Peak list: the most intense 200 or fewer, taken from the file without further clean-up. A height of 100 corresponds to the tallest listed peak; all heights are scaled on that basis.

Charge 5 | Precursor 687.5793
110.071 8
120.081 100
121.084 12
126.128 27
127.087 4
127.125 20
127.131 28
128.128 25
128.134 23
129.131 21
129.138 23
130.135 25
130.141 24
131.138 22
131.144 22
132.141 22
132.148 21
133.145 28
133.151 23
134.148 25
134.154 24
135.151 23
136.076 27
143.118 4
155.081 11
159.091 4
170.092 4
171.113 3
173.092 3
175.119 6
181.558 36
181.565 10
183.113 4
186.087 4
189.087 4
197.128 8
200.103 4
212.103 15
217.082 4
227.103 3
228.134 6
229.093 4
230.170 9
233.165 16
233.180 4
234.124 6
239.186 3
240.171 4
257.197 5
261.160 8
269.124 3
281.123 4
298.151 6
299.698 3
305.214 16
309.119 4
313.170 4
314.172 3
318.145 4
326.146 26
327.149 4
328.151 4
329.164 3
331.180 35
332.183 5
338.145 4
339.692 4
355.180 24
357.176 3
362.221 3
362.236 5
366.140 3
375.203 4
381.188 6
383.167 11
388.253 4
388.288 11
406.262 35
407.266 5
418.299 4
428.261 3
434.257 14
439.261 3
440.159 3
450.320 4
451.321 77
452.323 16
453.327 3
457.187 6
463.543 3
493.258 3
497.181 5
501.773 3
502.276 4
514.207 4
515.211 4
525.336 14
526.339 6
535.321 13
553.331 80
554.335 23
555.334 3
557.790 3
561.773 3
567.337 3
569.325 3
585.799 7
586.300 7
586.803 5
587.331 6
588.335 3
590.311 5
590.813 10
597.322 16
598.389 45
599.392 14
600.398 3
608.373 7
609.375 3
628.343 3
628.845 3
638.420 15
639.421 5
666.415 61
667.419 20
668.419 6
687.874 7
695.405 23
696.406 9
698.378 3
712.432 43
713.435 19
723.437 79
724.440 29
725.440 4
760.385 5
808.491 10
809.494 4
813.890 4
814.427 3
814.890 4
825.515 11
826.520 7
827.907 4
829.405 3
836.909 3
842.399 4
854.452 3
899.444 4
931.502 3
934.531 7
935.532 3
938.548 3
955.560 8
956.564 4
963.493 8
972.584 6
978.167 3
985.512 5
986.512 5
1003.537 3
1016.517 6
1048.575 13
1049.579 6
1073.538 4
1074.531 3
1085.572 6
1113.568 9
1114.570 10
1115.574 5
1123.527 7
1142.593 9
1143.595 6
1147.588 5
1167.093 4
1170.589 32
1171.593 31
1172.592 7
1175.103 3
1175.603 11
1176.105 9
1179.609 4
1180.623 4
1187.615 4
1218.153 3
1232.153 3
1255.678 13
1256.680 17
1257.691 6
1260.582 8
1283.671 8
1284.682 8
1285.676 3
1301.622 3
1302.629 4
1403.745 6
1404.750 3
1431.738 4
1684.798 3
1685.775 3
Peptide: [TMTpro]-TFIGPGGNMPGYLRPETAQGIFLNFK[TMTpro] (prob. 90%)
PTMs: a TMTpro tag on the N-terminus and a TMTpro tag on K26
Formula: C147[13C]14H247N35[15N]4O41S
Theoretical neutral mass: 3432.8513 Da
Measured neutral mass: 3432.860 Da
Order not shown by the fragments: P5-G7, P10-G20
Identified fragments: 120.081 imm F, 121.084 imm F 13C, 126.128 tag reporter, 127.087 internal GP-CO, 127.125 tag reporter, 127.131 tag reporter, 128.128 tag reporter, 128.134 tag reporter, 129.131 tag reporter, 129.138 tag reporter, 130.135 tag reporter, 130.141 tag reporter, 131.138 tag reporter, 131.144 tag reporter, 132.141 tag reporter, 132.148 tag reporter, 133.145 tag reporter, 133.151 tag reporter, 134.148 tag reporter, 134.154 tag reporter, 135.151 tag reporter, 136.076 imm Y, 143.118 internal IG-CO, 155.081 internal GP, 171.113 internal IG, 173.092 internal TA, 186.087 internal QG, 200.103 internal AQ, 212.103 internal GPG, 227.103 internal PE, 228.134 internal LN, 229.093 internal GGN, 233.165 internal FI-CO, 261.160 internal FI, 269.124 internal GPGG, 299.698 y(2)^2+, 305.214 cleaved tag, 318.145 internal PGY, 326.146 internal PGGN, 327.149 internal PGGN 13C, 328.151 internal PET, 375.203 internal FLN, 406.262 b(1), 407.266 b(1) 13C, 451.321 y(1), 452.323 y(1) 13C, 453.327 y(1) 13C2, 457.187 internal PGGNM, 525.336 a(2), 526.339 a(2) 13C, 535.321 b(2)-H2O, 553.331 b(2), 554.335 b(2) 13C, 555.334 b(2) 13C2, 587.331 internal PGYLR, 588.335 internal PGYLR 13C, 598.389 y(2), 599.392 y(2) 13C, 600.398 y(2) 13C2, 638.420 a(3), 639.421 a(3) 13C, 666.415 b(3), 667.419 b(3) 13C, 668.419 b(3) 13C2, 695.405 y(3)-NH3, 696.406 y(3)-NH3 13C, 712.432 y(3), 713.435 y(3) 13C, 723.437 b(4), 724.440 b(4) 13C, 725.440 b(4) 13C2, 808.491 y(4)-NH3, 809.494 y(4)-NH3 13C, 825.515 y(4), 826.520 y(4) 13C, 934.531 b(7), 935.532 b(7) 13C, 955.560 y(5)-NH3, 956.564 y(5)-NH3 13C, 972.584 y(5), 1048.575 b(8), 1049.579 b(8) 13C, 1175.103 b(20)^2+, 1179.609 b(9), 1180.623 b(9) 13C

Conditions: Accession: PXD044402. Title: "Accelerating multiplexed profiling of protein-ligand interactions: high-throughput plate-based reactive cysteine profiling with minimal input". Species: Homo sapiens. The sample: strain: HEK293T; material: cell lysate; extract: DBIA-labelled cysteine peptides, streptavidin enrichment. Proteins were subjected to digestion with trypsin. The mass spectrometer used was Orbitrap Eclipse, with HCD as the fragmentation method.